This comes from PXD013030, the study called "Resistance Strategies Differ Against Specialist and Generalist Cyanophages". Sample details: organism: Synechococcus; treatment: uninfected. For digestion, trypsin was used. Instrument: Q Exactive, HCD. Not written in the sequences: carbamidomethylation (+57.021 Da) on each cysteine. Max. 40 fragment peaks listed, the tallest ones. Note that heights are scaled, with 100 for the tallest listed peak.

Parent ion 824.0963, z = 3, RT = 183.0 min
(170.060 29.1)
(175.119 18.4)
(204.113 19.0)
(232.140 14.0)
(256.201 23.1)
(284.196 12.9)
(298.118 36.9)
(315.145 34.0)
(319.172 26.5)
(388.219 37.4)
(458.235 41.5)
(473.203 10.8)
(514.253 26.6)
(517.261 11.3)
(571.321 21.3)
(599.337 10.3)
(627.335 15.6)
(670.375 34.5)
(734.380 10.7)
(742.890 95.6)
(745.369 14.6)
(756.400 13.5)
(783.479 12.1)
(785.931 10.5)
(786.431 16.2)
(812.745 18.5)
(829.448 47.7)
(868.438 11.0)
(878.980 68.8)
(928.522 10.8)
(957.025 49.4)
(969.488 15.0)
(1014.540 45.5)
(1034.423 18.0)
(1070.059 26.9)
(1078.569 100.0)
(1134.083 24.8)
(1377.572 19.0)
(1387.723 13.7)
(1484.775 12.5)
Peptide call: WQQDGVVSGLGLSLRPTELDGSR
Reliability: 0.90
Other possibilities: n/a
Error: +2.4 ppm
Share of listed intensity explained: 49%
Cleavages seen: 9 of 22
Measured neutral mass: 2469.267 Da
Order not shown by the fragments: W1-Q2, G9-D20, G21-S22
Fragment matches:
y1	175.12
y3	319.17
y15(2+)	785.93
y16(2+)	829.45
y17(2+)	878.98
y18(2+)	928.52
y19(2+)	957.03
y20(2+)	1014.54
y21(2+)	1078.57
b2	315.15
y21-NH3(2+)	1070.06
y22-NH3(2+)	1134.08
b2-NH3	298.12
internal-LGL	284.20
y15(2+) 13C	786.43